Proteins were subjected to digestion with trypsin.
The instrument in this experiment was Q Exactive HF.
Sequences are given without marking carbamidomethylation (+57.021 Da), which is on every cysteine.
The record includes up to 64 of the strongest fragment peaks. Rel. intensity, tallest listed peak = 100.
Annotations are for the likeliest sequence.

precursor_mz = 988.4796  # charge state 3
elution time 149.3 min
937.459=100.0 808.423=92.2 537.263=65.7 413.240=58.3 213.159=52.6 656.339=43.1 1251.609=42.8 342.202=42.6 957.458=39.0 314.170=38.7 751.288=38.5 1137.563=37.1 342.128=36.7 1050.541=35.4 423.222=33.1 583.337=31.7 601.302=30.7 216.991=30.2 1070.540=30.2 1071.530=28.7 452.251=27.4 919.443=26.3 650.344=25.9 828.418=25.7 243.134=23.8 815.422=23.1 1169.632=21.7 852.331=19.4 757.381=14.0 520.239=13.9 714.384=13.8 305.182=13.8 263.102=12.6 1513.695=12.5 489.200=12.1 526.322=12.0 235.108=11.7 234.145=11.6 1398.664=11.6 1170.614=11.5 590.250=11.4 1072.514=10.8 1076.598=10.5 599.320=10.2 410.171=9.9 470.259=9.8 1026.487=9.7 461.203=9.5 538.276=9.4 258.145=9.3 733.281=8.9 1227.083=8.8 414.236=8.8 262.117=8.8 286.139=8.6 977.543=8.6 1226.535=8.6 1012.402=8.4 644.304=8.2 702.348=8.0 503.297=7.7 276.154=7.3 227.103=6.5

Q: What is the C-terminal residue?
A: K, lysine.

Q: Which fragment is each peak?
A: 276.154 [y2] | 423.222 [y3] | 537.263 [y4] | 650.344 [y5] | 808.423 [y7] | 937.459 [y8] | 1050.541 [y9] | 1137.563 [y10] | 1251.609 [y11] | 1398.664 [y12] | 1513.695 [y13] | 213.159 [b2] | 342.202 [b3] | 413.240 [b4] | 526.322 [b5] | 583.337 [b6] | 714.384 [b7] | 815.422 [b8] | 258.145 [y2-H2O] | 520.239 [y4-NH3] | 919.443 [y8-H2O] | 227.103 [int. PE] | 235.108 [int. DF-CO] | 243.134 [int. IE] | 262.117 [int. FN] | 263.102 [int. DF] | 314.170 [int. IEA] | 342.128 [int. PED] | 410.171 [int. DFF] | 751.288 [int. PEDFFD]

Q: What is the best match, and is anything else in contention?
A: VIEALGMTPEDFFDFNSLEGTINFEK
Est. probability: 90%